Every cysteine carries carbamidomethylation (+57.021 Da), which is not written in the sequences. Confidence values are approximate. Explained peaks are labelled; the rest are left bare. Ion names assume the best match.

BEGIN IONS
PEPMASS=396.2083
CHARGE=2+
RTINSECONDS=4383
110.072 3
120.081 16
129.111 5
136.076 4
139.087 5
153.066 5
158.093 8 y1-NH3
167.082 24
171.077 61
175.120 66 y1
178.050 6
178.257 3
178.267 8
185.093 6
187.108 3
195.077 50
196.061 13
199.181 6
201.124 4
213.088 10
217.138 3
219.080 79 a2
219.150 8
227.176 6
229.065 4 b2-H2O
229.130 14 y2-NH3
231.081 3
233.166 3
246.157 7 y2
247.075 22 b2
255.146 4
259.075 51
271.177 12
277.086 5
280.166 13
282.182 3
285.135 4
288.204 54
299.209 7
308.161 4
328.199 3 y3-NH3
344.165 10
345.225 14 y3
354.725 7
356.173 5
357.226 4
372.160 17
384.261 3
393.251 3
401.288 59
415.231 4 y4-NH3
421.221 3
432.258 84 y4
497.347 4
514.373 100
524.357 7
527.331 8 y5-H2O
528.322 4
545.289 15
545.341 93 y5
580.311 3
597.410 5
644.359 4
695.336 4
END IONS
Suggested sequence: DMLSVAR 99%
Modifications: none
Theoretical neutral mass: 790.4007 Da
Intensity explained: 38%
Bonds covered: 5 of 6
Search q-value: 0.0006
Organism: Rhizobium etli
Neutral mass: 790.402 Da
Order not shown by the fragments: D1-M2

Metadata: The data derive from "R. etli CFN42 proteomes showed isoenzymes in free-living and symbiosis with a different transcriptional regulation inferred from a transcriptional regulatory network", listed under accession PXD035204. The specimen is from Rhizobium etli CFN 42. Recorded for this sample: strain: CFN42; material: free-living cells; setting: free-living culture; time: 6 h growth; medium: minimal medium with ammonium chloride and succinate. Enzyme used for proteolysis: trypsin. The instrument was LTQ, and the fragmentation method was HCD.